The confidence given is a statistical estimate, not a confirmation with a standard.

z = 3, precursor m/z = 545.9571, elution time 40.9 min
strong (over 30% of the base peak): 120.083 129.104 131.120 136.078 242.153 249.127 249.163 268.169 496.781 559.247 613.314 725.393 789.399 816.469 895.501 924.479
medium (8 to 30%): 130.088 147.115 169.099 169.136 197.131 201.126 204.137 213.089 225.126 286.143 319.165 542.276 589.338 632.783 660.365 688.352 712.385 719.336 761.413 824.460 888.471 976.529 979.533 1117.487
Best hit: KNGQNAVYTIDIDGK
How sure: confident
Modifications: none
Theoretical neutral mass: 1634.8264 Da
Precursor error: +14.1 ppm
Backbone bonds with an ion: 8 of 14
Protein match: Large ribosomal subunit protein bL25 (rplY, A0AAW9JXA6)
Position in protein: 54-68
Residues the ladder does not order: K1-N5, I10-I12
Assigned peaks:
ion	m/z
imm(Y)	136.08
y(1)-H2O	129.10
b(6)	613.31
y(8)	924.48
y(1)	147.12
y(2)	204.14
y(7)	761.41
b(5)	542.28
b(7)	712.39
y(1)-NH3	130.09
y(6)	660.37
y(13)-H2O²⁺	688.35
y(3)	319.17
internal-IDG	286.14
Probably mixed in: VPAVFTASATK (2+, m/z 546.32): b(2) 197.13, b(3) 268.17, y(7) 725.39, y(8) 824.46, y(9) 895.50

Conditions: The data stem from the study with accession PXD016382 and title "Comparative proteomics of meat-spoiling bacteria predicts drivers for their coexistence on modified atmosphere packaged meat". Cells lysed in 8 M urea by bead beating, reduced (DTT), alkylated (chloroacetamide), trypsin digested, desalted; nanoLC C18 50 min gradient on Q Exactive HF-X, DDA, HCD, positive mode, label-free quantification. Sample conditions: material: bacterial cells; medium: meat simulation medium; time: exponential growth phase. Digest: trypsin. Tandem mass spectra were obtained on Q Exactive HF-X by means of HCD fragmentation.